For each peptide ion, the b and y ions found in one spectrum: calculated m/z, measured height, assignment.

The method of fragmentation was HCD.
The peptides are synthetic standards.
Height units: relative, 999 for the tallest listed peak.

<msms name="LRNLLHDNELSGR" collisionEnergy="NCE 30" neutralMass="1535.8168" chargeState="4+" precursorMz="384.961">
<mz>160.090 175.119 232.140 270.192 319.172 374.235 384.235 431.748 432.257 488.770 497.319 553.291 610.404 747.462 862.489</mz>
<intensity>10 170 140 20 999 110 70 330 240 579 90 370 320 60 20</intensity>
<ann>"y3++" "y1" "y2" "b2" "y3" "b6++" "b3" "b7++" "y4" "b8++" "b4" "b9++" "b5" "b6" "b7"</ann>
</msms>

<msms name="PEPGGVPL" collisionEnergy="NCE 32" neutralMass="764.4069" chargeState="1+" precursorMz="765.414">
<mz>227.103 229.155 324.155 328.223 381.177 438.198 537.267 539.319 634.320 668.361</mz>
<intensity>340 709 70 30 60 260 999 609 30 10</intensity>
<ann>"b2" "y2" "b3" "y3" "b4" "b5" "b6" "y6" "b7" "y7"</ann>
</msms>

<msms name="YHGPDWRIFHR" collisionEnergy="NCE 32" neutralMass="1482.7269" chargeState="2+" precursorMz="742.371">
<mz>175.119 301.130 312.178 358.151 457.759 459.246 563.799 570.231 572.330 592.310 655.315 660.839 912.411 914.511 1183.612 1309.623</mz>
<intensity>909 999 90 220 470 90 130 480 120 390 80 260 70 609 90 390</intensity>
<ann>"y1" "b2" "y2" "b3" "y6++" "y3" "y8++" "b5" "y4" "y9++" "b10++" "y10++" "b7" "y6" "y9" "b10"</ann>
</msms>